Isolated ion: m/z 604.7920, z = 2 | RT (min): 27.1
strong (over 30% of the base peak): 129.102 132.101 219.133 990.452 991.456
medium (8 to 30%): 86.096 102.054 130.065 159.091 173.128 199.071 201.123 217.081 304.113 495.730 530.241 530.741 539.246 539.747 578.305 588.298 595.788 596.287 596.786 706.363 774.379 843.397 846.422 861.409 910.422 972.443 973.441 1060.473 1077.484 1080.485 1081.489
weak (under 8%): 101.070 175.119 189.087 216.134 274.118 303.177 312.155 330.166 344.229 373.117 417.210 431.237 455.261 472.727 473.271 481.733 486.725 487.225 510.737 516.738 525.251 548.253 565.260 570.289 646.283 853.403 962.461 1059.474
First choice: KSKEDWSESI
ID confidence: 0.50
Runners-up: KSKEDWSESL, probability 0.50
I/L variants: identical fragment masses.
Neutral mass: 1207.569 Da
Labelled peaks (top candidate): y1 = 132.101, y2 = 219.133, y9 = 1080.485, b2 = 216.134, b3 = 344.229, b4 = 473.271, b5 = 588.298, b6 = 774.379, b7 = 861.409, b8 = 990.452, b8(2+) = 495.730, b9 = 1077.484, b9(2+) = 539.246, y2-H2O = 201.123, y3-H2O = 330.166, b4-H2O = 455.261, b5-H2O = 570.289, b7-H2O = 843.397, b8-H2O = 972.443, b8-H2O(2+) = 486.725, b9-H2O = 1059.474, b9-H2O(2+) = 530.241, a8 = 962.461, prec-H2O(2+) = 595.788, int SE-CO = 189.087, int SE-H2O = 199.071, int SE = 217.081, int WS = 274.118, int SES = 304.113, Imm-L/I = 86.096, Imm-E = 102.054, Imm-W = 159.091, b8-H2O(2+) isotope = 487.225, b9(2+) isotope = 539.747, prec-H2O(2+) isotope = 596.287, prec-H2O(2+) 2nd isotope = 596.786, b8-H2O isotope = 973.441, b8 isotope = 991.456, y9 isotope = 1081.489

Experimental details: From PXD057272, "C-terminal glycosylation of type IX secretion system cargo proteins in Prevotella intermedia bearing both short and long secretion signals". This sample is of Prevotella intermedia ATCC 25611 = DSM 20706 origin. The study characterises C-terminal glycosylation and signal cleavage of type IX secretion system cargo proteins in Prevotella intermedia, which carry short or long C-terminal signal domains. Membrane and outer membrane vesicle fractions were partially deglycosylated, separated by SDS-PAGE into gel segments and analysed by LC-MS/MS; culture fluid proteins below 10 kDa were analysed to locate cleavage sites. Sample details: strain: ATCC 25611; medium: brain-heart infusion and tryptic soy broth with hemin, vitamin K and cysteine; time: 24 h growth. Protease: trypsin. MS instrument: Orbitrap Fusion Lumos | fragmentation: HCD.